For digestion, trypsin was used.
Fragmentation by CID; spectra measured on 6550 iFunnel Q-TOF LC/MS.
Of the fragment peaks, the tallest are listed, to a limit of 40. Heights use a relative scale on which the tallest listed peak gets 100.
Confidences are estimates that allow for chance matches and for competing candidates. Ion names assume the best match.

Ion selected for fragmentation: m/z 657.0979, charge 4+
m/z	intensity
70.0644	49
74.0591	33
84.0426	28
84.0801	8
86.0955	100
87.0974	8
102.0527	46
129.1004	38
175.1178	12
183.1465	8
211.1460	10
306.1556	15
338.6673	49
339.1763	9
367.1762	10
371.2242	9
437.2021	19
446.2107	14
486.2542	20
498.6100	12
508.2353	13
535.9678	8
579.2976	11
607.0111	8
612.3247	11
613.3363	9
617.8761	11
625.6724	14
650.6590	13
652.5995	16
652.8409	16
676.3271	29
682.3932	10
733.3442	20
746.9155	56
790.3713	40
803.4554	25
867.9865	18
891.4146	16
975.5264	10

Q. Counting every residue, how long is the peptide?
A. A total of 24 residues.

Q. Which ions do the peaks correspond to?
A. 70.0644 (immonium P), 74.0591 (immonium T), 84.0801 (immonium K-NH3), 86.0955 (immonium L/I), 87.0974 (immonium L/I isotope), 175.1178 (y_1), 306.1556 (y_2), 338.6673 (y_6(2+)), 367.1762 (y_7(2+)), 371.2242 (b_3), 437.2021 (y_3), 446.2107 (y_9(2+)), 486.2542 (b_4), 508.2353 (y_4), 535.9678 (b_14(3+)), 617.8761 (b_11(2+)), 652.5995 (precursor-H2O(4+)), 652.8409 (precursor-NH3(4+)), 676.3271 (y_6), 682.3932 (b_12(2+)), 733.3442 (y_7), 746.9155 (b_13(2+)), 790.3713 (y_8), 803.4554 (b_14(2+)), 867.9865 (b_15(2+)), 891.4146 (y_9), 975.5264 (b_18(2+))

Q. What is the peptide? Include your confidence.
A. IKEDPSLKPILEEIETGGPAAMMR
Confidence in the match: very high

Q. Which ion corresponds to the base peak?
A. At m/z 86.0955 the ion is immonium L/I, which denotes the immonium ion of leucine or isoleucine.

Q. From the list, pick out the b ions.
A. b3, b4, b11, b12, b13, b14, b15 and b18.

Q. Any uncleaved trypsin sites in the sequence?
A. 1 missed, following K2.

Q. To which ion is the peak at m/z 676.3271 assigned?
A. mz=676.3271; ion=y_6; description=the last 6 residues (PAAMMR), charge 1+